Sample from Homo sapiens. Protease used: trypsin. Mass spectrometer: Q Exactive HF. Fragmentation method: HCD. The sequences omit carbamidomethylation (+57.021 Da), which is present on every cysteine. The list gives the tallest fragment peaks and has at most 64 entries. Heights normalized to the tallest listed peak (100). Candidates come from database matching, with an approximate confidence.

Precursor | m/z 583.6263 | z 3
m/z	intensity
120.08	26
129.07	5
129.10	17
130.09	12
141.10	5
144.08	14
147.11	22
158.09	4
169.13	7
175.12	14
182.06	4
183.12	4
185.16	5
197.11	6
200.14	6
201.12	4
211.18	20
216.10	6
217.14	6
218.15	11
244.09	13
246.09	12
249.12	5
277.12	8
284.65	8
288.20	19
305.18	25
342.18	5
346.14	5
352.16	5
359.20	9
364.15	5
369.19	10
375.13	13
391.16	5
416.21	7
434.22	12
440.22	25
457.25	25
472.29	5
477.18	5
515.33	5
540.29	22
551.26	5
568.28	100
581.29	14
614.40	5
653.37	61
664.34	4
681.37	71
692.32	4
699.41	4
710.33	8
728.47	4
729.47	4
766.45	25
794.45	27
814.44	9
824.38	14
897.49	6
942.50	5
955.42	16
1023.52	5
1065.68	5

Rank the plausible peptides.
{"(+26)-RGEAQLLMNEFESAK": 0.90}

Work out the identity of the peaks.
Imm-F = 120.08, y1-H2O = 129.10, y1-NH3 = 130.09, y1 = 147.11, b1 = 183.12, y2-H2O = 200.14, y2-NH3 = 201.12, int(NE-CO) = 216.10, y2 = 218.15, int(NE) = 244.09, int(MN) = 246.09, int(EF-CO) = 249.12, int(EF) = 277.12, b5++ = 284.65, y3 = 305.18, int(FES-H2O) = 346.14, b3-NH3 = 352.16, int(FES) = 364.15, b3 = 369.19, int(MNE) = 375.13, int(NEF) = 391.16, y4-H2O = 416.21, y4 = 434.22, b4 = 440.22, a5 = 540.29, b5-NH3 = 551.26, b5 = 568.28, y5 = 581.29, a6 = 653.37, b6-NH3 = 664.34, b6 = 681.37, y6-H2O = 692.32, y6 = 710.33, a7 = 766.45, b7 = 794.45, y7 = 824.38, y8 = 955.42

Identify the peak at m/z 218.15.
m/z 218.15: y2, the last 2 residues (AK), charge 1+.

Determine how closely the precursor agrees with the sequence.
Calculation gives m/z 583.6260, hence an error of +0.4 ppm.